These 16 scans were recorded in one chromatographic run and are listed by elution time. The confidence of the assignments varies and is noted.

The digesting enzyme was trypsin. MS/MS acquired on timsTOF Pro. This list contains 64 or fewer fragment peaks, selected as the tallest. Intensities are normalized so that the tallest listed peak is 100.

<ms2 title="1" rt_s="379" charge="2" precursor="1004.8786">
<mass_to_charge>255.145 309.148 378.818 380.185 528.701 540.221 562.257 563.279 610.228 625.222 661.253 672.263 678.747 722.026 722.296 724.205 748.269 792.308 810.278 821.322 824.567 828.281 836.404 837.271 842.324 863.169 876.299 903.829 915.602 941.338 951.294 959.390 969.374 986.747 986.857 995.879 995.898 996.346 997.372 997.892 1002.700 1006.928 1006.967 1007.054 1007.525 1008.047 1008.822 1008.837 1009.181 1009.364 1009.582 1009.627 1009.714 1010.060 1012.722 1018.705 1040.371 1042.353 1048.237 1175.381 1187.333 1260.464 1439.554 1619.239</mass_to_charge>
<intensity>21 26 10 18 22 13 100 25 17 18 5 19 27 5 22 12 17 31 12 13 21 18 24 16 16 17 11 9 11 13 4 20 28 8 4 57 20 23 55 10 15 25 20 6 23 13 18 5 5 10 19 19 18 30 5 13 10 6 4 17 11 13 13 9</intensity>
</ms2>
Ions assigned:
540.221,b5+
562.257,y5+
722.296,y6+
969.374,b8+
995.879,precursor-H2O++
Top hit: C[Carbamidomethyl]PPNAHYESC[Carbamidomethyl]AC[Carbamidomethyl]PASC[Carbamidomethyl]K (0.90)
Precursor error: -13.4 ppm; Backbone bonds with an ion: 4 of 16; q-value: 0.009

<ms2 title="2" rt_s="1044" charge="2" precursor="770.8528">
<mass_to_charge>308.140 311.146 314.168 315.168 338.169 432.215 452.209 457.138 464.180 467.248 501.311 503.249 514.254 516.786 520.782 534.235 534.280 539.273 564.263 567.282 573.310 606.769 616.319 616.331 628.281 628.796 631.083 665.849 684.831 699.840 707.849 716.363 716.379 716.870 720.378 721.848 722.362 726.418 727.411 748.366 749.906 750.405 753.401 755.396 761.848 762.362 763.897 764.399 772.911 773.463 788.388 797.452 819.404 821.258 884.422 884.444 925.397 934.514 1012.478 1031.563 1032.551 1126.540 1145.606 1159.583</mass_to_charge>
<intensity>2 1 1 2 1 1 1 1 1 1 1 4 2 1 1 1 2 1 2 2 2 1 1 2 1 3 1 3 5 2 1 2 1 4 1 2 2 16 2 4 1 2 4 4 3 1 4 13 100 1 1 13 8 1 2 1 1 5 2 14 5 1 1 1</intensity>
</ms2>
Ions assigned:
432.215,y3+
503.249,y4+
616.331,y5+
628.281,y10++
684.831,y11++
753.401,y6+
761.848,precursor-H2O++
762.362,precursor-NH3++
884.444,y7+
925.397,b8+
1012.478,y8+
1126.540,y9+
Top hit: GDLENQMHIAEQR (0.90)
Precursor error: -12.3 ppm; Backbone bonds with an ion: 9 of 12; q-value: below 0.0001

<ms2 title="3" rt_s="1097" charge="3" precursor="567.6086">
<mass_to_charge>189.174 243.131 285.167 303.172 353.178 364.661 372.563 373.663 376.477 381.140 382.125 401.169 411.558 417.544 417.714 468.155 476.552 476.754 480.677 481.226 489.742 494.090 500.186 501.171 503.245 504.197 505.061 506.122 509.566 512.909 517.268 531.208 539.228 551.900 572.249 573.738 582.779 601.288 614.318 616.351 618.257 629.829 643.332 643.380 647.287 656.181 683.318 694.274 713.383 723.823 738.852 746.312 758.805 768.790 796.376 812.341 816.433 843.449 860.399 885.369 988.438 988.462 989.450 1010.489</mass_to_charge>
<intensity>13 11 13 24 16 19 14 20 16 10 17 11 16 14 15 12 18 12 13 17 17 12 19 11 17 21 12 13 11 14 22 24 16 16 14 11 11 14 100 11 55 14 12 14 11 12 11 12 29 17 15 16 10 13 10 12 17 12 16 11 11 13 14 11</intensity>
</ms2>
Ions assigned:
303.172,y2+
364.661,b6-H2O++
373.663,b6++
382.125,b3+
401.169,y3-NH3+
501.171,b4-H2O+
517.268,y4+
614.318,y5+
618.257,b5+
713.383,y6+
746.312,b6+
988.438,b8+
989.450,b8+ 13C
Top hit: EDHHVQLEVPVDQR (0.90)
Precursor error: -14.0 ppm; Backbone bonds with an ion: 7 of 13; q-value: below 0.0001

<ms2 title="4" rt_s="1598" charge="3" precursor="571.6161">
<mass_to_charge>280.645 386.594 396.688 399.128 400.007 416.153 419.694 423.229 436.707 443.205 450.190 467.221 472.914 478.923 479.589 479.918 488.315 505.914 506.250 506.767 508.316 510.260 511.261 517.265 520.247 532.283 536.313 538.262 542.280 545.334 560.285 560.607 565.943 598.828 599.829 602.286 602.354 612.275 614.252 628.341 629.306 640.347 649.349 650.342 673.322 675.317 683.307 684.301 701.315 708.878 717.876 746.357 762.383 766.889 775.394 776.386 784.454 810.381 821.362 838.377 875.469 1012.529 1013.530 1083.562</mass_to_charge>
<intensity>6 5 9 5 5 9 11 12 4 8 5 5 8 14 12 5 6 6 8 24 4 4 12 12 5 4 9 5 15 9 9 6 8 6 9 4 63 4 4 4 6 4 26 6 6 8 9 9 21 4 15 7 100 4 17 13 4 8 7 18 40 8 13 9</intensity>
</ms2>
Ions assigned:
416.153,b3+
419.694,b7++
423.229,internal-HTLA
467.221,b8-H2O++
478.923,y13+++
488.315,y4+
506.767,y9++
517.265,y14+++
542.280,y10++
545.334,y5+
565.943,precursor-NH3+++
598.828,y11++
602.354,y6+
612.275,b5-H2O+
640.347,y12-H2O++
649.349,y12++
673.322,a6+
683.307,b6-H2O+
701.315,b6+
708.878,y13-H2O++
717.876,y13++
762.383,y7+
766.889,y14-NH3++
775.394,y14++
810.381,a7+
838.377,b7+
875.469,y8+
1012.529,y9+
1083.562,y10+
Top hit: YDHTLAHIC[Carbamidomethyl]GGTLVR (0.99)
Precursor error: -11.6 ppm; Backbone bonds with an ion: 11 of 14; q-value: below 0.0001

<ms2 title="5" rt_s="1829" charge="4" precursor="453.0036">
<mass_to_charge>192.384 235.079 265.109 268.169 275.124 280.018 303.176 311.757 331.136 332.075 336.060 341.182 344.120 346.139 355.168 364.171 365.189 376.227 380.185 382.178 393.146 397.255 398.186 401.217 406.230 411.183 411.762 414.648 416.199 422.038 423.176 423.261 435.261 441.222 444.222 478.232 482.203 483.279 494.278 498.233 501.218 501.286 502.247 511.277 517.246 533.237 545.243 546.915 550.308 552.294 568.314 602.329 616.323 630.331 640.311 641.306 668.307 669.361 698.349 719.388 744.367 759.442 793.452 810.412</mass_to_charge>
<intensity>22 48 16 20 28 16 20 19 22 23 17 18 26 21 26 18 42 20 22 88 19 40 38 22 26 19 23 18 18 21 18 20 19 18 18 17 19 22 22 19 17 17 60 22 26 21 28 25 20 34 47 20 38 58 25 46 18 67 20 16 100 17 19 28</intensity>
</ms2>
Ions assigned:
364.171,b6-NH3++
365.189,b3+
397.255,y3+
501.286,internal-LHHL
502.247,b4+
517.246,internal-HHLE
568.314,y5+
669.361,y6+
744.367,b6+
Top hit: NLHHLELLGLTGNHLK (0.90)
Precursor error: -11.3 ppm; Backbone bonds with an ion: 6 of 15; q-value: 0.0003

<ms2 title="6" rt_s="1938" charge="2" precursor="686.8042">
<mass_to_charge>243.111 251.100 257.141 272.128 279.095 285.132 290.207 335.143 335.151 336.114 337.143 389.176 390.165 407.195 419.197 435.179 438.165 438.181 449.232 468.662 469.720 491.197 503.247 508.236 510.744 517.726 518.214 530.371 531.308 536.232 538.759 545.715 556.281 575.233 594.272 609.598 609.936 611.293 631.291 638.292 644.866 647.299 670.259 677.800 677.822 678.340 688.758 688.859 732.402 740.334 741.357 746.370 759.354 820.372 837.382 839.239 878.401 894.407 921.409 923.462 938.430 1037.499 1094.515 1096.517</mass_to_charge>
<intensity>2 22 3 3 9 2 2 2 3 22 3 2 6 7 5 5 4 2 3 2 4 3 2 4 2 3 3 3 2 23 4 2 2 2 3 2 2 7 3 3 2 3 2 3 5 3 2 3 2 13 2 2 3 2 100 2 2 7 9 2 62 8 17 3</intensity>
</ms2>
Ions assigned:
251.100,a2+
279.095,b2+
335.151,y2+
336.114,b3+
390.165,internal-PEY
419.197,y6++
435.179,b4+
469.720,y7++
503.247,internal-PEYI
508.236,a5+
510.744,y8-NH3++
518.214,b5-H2O+
536.232,b5+
538.759,y9-H2O++
594.272,y4-NH3+
611.293,y4+
677.800,precursor-H2O++
740.334,y5+
837.382,y6+
921.409,y7-NH3+
938.430,y7+
1037.499,y8+
1094.515,y9+
Top hit: DYGVTPEYIC[Carbamidomethyl]R (0.99)
Precursor error: -13.9 ppm; Backbone bonds with an ion: 7 of 10; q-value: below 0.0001

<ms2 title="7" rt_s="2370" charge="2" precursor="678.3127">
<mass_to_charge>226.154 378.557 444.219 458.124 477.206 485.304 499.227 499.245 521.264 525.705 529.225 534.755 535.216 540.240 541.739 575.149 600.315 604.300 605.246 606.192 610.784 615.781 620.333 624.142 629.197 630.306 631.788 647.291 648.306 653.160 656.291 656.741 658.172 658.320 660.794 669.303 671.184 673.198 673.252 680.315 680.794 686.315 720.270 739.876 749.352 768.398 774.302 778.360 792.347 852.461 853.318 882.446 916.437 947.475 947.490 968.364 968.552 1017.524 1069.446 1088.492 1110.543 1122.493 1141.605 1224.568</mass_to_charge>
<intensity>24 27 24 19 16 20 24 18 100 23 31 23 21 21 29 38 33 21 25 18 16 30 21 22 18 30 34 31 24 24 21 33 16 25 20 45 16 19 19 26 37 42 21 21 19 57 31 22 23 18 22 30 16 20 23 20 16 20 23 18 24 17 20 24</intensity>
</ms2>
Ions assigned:
521.264,y5+
620.333,y6+
669.303,precursor-H2O++
1224.568,y11+
Top hit: MDIDNFVGSTTR (0.90)
Precursor error: -5.8 ppm; Backbone bonds with an ion: 3 of 11; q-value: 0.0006

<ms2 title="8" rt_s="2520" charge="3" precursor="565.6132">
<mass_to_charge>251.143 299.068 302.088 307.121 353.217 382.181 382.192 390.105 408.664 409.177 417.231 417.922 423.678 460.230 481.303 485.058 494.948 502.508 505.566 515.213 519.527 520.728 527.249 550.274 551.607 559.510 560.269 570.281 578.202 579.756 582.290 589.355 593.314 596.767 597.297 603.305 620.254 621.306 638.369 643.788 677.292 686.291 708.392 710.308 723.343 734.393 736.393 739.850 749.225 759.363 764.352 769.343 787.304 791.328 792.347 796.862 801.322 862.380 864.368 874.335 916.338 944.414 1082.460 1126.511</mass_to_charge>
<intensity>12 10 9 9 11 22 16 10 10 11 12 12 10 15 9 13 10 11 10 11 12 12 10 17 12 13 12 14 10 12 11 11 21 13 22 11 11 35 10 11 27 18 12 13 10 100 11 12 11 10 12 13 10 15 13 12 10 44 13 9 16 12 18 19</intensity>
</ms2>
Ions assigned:
251.143,b2+
353.217,internal-PAAL
382.192,b3+
390.105,internal-C[Carbamidomethyl]DN
417.231,b8++
550.274,b5+
593.314,a6+
603.305,b6-H2O+
621.306,b6+
677.292,y5+
734.393,b7+
791.328,y6+
862.380,y7+
944.414,y8-NH3+
Top hit: IHMPAALVANLC[Carbamidomethyl]DNR (0.90)
Precursor error: -12.6 ppm; Backbone bonds with an ion: 8 of 14; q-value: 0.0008

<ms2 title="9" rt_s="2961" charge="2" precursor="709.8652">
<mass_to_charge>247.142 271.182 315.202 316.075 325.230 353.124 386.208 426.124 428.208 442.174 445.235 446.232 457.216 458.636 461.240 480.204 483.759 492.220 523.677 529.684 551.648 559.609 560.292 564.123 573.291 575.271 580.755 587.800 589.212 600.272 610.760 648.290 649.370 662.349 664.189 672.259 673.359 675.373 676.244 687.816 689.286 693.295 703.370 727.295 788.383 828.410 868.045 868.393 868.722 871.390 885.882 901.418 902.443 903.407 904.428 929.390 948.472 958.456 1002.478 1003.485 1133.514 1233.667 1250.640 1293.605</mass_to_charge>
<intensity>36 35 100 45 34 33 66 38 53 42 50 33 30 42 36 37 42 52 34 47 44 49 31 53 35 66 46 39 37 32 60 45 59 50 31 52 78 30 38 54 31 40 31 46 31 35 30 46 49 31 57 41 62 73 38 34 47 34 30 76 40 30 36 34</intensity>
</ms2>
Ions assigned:
315.202,y3+
446.232,y4+
575.271,y10++
673.359,y6+
788.383,y7+
903.407,y8+
1002.478,y9+
Top hit: AVVFVDDLNMPAK (0.90)
Precursor error: -8.2 ppm; Backbone bonds with an ion: 7 of 12; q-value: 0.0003

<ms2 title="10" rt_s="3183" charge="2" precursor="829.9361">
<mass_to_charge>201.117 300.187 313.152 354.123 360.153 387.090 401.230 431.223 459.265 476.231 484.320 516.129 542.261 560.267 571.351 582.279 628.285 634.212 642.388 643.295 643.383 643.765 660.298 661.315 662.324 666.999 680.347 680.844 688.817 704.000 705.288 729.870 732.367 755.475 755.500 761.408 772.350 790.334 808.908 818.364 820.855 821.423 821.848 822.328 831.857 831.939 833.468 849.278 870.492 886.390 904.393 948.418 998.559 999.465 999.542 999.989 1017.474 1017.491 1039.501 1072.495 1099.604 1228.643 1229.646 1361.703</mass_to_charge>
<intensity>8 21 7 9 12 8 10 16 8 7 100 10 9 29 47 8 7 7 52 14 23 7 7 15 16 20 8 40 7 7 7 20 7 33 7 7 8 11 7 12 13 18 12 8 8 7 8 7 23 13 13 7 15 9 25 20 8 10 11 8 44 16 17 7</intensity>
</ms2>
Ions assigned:
300.187,b3+
360.153,internal-VME
431.223,b4+
484.320,y4+
542.261,b5-H2O+
560.267,b5+
571.351,y5+
642.388,y6+
643.295,b6-H2O+
661.315,b6+
680.347,y12++
729.870,y13++
755.475,y7+
772.350,b7-NH3+
821.423,precursor-NH3++
870.492,y8+
886.390,b8-H2O+
904.393,b8+
998.559,y9+
999.465,b9-H2O+
1017.491,b9+
1099.604,y10+
1228.643,y11+
1229.646,y11+ 13C
Top hit: SLVMETQDLASPVLR (0.75); alternatively SIVMETQDLASPVLR (0.25)
The sequence fits with Ile and with Leu.

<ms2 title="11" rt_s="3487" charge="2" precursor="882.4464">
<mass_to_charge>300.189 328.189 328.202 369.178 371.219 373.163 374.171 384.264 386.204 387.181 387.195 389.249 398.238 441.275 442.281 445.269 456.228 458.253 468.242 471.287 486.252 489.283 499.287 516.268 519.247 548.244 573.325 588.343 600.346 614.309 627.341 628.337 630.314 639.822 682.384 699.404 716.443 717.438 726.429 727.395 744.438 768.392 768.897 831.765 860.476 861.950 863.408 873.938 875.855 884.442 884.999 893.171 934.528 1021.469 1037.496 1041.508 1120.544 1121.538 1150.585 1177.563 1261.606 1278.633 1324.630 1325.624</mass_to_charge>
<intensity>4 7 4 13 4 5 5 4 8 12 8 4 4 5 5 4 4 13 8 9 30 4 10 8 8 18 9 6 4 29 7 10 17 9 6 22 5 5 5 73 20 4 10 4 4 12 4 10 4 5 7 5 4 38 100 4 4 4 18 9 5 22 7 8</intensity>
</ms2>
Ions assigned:
369.178,b4-H2O+
387.181,b4+
398.238,internal-GVQL
458.253,a5+
468.242,b5-H2O+
486.252,b5+
516.268,y5+
519.247,y9++
614.309,b6+
630.314,y6+
639.822,y11++
727.395,b7+
768.392,y14++
873.938,precursor-NH3++
1037.496,y9+
1150.585,y10+
1261.606,y11-NH3+
1278.633,y11+
Top hit: DITGVQLPFYNSQGPK (0.90)
Precursor error: -6.1 ppm; Backbone bonds with an ion: 7 of 15; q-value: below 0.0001

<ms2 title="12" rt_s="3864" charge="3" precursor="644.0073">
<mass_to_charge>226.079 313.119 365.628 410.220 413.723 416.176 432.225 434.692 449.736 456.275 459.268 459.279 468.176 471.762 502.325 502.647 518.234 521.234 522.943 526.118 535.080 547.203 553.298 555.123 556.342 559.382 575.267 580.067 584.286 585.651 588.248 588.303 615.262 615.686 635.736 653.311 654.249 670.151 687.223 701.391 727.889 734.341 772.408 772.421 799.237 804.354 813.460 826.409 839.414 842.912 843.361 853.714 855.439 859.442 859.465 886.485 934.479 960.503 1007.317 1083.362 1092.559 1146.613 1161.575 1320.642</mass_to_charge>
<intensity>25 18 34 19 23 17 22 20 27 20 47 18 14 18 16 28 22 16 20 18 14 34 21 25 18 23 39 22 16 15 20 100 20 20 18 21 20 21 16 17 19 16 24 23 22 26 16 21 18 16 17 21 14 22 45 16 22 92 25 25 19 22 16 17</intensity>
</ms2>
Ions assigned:
416.176,internal-DNSV
459.268,y4+
471.762,y9-H2O++
588.303,y5+
701.391,y6+
772.421,y7+
859.465,y8+
960.503,y9+
1146.613,y11+
Top hit: TVLQIDNSVTSALEGINR (0.90)
Precursor error: -8.6 ppm; Backbone bonds with an ion: 7 of 17; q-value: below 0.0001

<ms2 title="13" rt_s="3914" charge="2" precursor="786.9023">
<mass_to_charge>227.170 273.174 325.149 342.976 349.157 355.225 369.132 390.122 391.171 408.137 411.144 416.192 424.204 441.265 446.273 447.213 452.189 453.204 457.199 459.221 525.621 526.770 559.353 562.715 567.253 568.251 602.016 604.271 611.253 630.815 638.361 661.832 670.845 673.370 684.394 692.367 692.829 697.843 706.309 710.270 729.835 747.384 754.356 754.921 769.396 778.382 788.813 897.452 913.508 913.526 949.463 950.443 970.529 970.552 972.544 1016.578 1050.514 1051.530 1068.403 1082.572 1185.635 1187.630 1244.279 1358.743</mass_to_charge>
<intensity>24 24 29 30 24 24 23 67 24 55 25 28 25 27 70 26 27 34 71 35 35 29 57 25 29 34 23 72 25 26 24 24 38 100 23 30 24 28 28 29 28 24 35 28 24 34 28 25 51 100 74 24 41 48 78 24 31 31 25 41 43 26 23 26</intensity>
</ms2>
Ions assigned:
446.273,y3+
457.199,b5-H2O+
559.353,y4+
670.845,y12-NH3++
778.382,precursor-NH3++
913.526,y7+
970.552,y8+
1185.635,y10+
Top hit: NTTASQGPWALLWK (0.90)
Precursor error: -12.4 ppm; Backbone bonds with an ion: 5 of 13; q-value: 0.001

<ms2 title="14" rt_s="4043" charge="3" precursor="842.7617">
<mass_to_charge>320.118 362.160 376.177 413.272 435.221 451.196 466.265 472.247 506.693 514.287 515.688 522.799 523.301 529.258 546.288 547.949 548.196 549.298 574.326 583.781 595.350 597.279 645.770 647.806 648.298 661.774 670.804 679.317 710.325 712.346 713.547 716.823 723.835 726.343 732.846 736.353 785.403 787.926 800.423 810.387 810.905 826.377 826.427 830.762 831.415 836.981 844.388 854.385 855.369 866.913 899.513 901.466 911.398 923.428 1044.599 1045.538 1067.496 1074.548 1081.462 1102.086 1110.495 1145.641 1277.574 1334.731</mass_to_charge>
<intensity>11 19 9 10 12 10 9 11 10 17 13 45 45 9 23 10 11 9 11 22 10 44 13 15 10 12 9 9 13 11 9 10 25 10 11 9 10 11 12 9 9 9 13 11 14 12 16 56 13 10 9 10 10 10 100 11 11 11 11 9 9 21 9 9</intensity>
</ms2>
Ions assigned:
514.287,y9-NH3++
522.799,y9++
523.301,y9++ 13C
597.279,b5+
647.806,b11++
732.846,b13-H2O++
826.377,a7+
854.385,b7+
901.466,y16++
1044.599,y9+
1145.641,y10+
1277.574,b11-NH3+
Top hit: [Gln->pyro-Glu]-QKVEEQEPELTSTPNFVVEVIK (0.90)
Precursor error: -10.6 ppm; Backbone bonds with an ion: 6 of 21; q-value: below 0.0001

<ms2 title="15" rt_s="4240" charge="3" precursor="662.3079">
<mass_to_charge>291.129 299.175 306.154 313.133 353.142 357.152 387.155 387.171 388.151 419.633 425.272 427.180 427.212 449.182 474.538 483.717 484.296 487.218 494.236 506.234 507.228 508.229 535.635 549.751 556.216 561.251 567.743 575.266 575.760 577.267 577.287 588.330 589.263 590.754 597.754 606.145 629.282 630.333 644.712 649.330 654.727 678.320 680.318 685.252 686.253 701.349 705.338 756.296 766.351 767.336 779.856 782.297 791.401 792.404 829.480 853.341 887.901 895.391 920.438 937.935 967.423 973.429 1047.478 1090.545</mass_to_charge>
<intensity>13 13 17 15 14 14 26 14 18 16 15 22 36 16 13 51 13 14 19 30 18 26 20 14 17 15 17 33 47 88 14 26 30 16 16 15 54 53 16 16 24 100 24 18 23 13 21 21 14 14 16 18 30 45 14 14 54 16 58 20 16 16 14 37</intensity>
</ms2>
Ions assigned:
306.154,y2+
506.234,y4+
577.267,y5+
678.320,y6+
766.351,b7+
791.401,y7+
895.391,b8+
920.438,y8+
1047.478,b10-H2O+
1090.545,y10+
Top hit: IASEMAYEAVELTAAEMR (0.90)
Precursor error: -13.2 ppm; Backbone bonds with an ion: 8 of 17; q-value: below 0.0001

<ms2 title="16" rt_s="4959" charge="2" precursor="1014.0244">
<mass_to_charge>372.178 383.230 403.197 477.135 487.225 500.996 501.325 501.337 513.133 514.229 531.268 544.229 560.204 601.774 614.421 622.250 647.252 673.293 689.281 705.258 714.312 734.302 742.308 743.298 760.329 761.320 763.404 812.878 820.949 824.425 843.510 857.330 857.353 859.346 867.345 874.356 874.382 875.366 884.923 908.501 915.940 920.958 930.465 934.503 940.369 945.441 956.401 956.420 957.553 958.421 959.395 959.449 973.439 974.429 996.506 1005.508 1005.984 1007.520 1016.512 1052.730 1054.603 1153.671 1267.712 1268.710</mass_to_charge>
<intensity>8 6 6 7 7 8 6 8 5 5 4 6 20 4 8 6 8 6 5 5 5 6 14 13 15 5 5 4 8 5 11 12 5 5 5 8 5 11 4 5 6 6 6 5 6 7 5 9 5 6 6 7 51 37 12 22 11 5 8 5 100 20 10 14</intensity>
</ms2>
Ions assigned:
477.135,internal-C[Carbamidomethyl]DNS
501.337,y4+
560.204,b5+
614.421,y5+
647.252,b6+
742.308,b7-H2O+
743.298,b7-NH3+
760.329,b7+
857.353,b8-NH3+
874.382,b8+
945.441,a9+
956.420,b9-NH3+
957.553,y8+
973.439,b9+
1005.508,precursor-NH3++
1054.603,y9+
1153.671,y10+
1267.712,y11+
1268.710,y11+ 13C
Top hit: AVC[Carbamidomethyl]DNSLNVPDDILQLLK (0.90)
Precursor error: -3.1 ppm; Backbone bonds with an ion: 8 of 17; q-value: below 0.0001